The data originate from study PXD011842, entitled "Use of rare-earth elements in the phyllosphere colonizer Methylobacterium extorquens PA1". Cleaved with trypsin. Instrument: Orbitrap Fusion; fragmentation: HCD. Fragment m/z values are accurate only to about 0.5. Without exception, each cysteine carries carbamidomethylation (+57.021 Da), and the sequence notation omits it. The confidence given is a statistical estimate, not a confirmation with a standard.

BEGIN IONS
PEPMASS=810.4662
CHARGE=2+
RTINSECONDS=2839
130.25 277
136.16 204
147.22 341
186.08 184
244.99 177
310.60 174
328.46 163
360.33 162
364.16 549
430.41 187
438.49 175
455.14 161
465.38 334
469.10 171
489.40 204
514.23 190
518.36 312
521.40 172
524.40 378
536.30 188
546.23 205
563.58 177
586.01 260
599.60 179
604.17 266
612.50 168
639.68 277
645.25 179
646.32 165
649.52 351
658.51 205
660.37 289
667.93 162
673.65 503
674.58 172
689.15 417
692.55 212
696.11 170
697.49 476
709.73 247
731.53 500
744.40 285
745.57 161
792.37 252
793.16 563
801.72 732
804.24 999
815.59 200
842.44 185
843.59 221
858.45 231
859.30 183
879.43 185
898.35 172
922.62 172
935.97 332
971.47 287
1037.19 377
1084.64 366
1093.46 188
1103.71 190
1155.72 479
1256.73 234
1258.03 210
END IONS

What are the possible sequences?
LLHTALQVASNPSLR, confident, 99%

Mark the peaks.
mz,ion
801.72,prec-H2O++
364.16,b3
673.65,y6
1155.72,y11
697.49,y13++
1084.64,y10
649.52,b6
465.38,b4
518.36,b5-H2O
971.47,y9
744.40,y7
1256.73,y12
858.45,b8-H2O
843.59,y8
536.30,b5
674.58,y6 iso1
745.57,y7 iso1

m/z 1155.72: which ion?
The peak at m/z 1155.72 is assigned to y11, which represents the last 11 residues (ALQVASNPSLR), charge 1+.

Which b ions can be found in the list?
b3, b4, b5 and b6.

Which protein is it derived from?
Oxidoreductase (TK0001_5602, A0A2N9AY07), residues 360 to 374.

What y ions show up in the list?
y6, y7, y8, y9, y10, y11, y12 and y13.